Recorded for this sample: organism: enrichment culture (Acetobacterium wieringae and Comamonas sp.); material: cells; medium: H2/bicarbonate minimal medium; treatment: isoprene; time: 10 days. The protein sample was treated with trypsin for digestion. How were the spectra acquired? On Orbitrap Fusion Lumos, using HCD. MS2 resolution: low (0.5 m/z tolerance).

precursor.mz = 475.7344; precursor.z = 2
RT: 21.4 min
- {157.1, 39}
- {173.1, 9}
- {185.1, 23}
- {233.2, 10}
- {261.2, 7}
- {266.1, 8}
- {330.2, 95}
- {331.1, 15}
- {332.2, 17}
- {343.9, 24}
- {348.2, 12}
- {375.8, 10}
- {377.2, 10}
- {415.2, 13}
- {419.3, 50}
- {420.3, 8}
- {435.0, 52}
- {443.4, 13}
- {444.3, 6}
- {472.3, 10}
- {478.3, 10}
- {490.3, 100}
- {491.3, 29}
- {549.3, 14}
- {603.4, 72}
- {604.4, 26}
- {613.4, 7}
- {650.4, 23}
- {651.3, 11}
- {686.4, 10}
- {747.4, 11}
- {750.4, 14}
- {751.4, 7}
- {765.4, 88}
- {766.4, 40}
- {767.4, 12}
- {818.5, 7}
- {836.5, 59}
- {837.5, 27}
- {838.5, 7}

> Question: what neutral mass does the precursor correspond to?
Take the m/z, subtract 1.00728, multiply what remains by 2, and you get 949.454 Da.

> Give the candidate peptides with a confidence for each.
EAM(ox)IASGGAK, 99%

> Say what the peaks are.
a2 173.1 | b3-H2O 330.2 | y4 332.2 | b3 348.2 | y8²⁺ 375.8 | y5 419.3 | y5 M+1 420.3 | b4-H2O 443.4 | y6-H2O 472.3 | y6 490.3 | y6 M+1 491.3 | y7 603.4 | y7 M+1 604.4 | y8 750.4 | y8 M+1 751.4

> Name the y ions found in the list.
y4, y5, y6, y7 and y8.

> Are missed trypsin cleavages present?
None present.

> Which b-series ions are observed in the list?
b3.

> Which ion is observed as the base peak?
That's y6 at m/z 490.3, in other words the last 6 residues (ASGGAK), charge 1+.